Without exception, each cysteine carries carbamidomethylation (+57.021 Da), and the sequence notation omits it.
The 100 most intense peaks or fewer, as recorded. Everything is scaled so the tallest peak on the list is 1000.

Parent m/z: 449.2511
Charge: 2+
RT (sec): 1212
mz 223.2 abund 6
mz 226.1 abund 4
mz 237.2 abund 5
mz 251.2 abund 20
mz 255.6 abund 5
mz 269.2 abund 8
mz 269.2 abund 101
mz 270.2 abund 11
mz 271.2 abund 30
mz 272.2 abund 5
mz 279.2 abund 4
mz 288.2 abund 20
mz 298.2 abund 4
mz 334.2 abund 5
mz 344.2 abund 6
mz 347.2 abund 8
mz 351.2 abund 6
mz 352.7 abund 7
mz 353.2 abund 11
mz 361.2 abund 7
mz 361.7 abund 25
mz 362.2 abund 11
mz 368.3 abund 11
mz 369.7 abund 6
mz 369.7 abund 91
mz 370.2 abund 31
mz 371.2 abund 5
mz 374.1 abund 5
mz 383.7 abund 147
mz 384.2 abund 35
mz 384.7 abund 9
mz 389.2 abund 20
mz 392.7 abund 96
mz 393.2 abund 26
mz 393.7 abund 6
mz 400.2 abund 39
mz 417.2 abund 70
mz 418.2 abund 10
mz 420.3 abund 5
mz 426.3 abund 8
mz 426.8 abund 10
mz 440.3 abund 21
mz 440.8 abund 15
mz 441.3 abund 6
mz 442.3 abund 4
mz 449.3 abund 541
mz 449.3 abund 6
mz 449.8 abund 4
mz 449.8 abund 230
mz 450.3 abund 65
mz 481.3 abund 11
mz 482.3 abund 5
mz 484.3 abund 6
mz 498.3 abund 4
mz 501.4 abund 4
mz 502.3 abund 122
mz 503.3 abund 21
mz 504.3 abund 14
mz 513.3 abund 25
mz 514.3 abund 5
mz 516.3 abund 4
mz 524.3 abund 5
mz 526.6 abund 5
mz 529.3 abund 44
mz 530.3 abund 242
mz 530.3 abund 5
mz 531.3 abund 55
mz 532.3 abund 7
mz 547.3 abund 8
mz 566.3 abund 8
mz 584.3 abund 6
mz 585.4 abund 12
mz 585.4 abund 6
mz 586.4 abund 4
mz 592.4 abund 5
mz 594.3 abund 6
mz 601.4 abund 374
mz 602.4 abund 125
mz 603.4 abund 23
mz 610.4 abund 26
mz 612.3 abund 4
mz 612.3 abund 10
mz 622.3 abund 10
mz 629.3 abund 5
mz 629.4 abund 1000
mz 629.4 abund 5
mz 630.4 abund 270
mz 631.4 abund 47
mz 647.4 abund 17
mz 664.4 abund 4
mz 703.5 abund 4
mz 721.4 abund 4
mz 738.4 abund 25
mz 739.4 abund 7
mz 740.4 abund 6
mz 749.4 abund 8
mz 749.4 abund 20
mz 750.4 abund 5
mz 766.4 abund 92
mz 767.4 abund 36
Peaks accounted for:
m/z 269.2: y2 +HL
m/z 610.4: y5 +EIV
m/z 288.2: b2 +MR
m/z 417.2: b3 +E
m/z 530.3: b4 +I
m/z 629.4: b5 +V
m/z 251.2: y2-H2O
m/z 271.2: b2-NH3
m/z 400.2: b3-NH3
m/z 513.3: b4-NH3
m/z 389.2: a3
m/z 502.3: a4
m/z 601.4: a5
m/z 738.4: a6
m/z 383.7: y6^2 or b6^2
m/z 766.4: b6 or y6
m/z 440.3: prec-H2O^2
m/z 418.2: b3 M+1
m/z 514.3: b4-NH3 M+1
Candidate: MREIVHL
Confidence: low
Close rivals: MREIVHI, low
These differ only by I and L, which have the same mass.

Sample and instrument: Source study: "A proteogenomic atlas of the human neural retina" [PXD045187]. Sample organism: Homo sapiens. Proteogenomic atlas of the healthy human neural retina, combining long-read RNA sequencing, whole-genome sequencing and shotgun proteomics to find novel transcript and protein isoforms. Neural retina from three donors without visual impairment was digested with several proteases to maximise coverage and searched against a custom database of predicted novel open reading frames. Conditions of this sample: material: neural retina; clinical group: healthy (no visual impairment). For digestion, chymotrypsin was used. The mass spectrometer used for acquisition was timsTOF Pro 2. Fragment tolerance: 0.5 m/z.